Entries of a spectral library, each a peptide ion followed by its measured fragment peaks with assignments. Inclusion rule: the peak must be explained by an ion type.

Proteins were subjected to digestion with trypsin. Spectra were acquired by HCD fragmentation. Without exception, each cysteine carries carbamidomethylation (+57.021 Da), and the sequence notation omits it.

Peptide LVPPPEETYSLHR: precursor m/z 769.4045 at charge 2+
110.072|109 (H immonium)
136.076|41 (Y immonium)
167.118|41 (internal PP-CO)
175.119|285 (y1+)
185.165|87 (a2+)
195.113|33 (internal PP)
199.108|98 (internal PE-CO)
227.103|105 (internal PE)
566.274|235 (y9++)
614.802|999 (y10++)
663.328|428 (y11++)
776.405|32 (y6+)
905.448|41 (y7+)
1034.494|30 (y8+)
1035.493|35 (y8+ isotope)
1131.542|403 (y9+)
1228.592|155 (y10+)
1325.642|43 (y11+)
Est. probability: 99%

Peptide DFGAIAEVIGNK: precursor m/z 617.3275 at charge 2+
120.081|420 (F immonium)
129.102|266 (y1-H2O+)
130.086|60 (y1-NH3+)
147.113|108 (y1+)
157.133|110 (internal AI-CO)
185.128|89 (internal AI)
201.087|64 (internal AE)
201.123|90 (internal EV-CO)
205.097|54 (internal FG)
229.118|62 (internal EV)
235.108|999 (a2+)
261.156|105 (y2+)
263.102|347 (b2+)
300.154|123 (internal AEV)
318.177|247 (y3+)
320.123|615 (b3+)
391.160|224 (b4+)
413.239|129 (internal IAEV)
431.261|244 (y4+)
530.329|122 (y5+)
659.372|106 (y6+)
730.408|381 (y7+)
843.493|263 (y8+)
971.551|206 (y10+)
Est. probability: 99%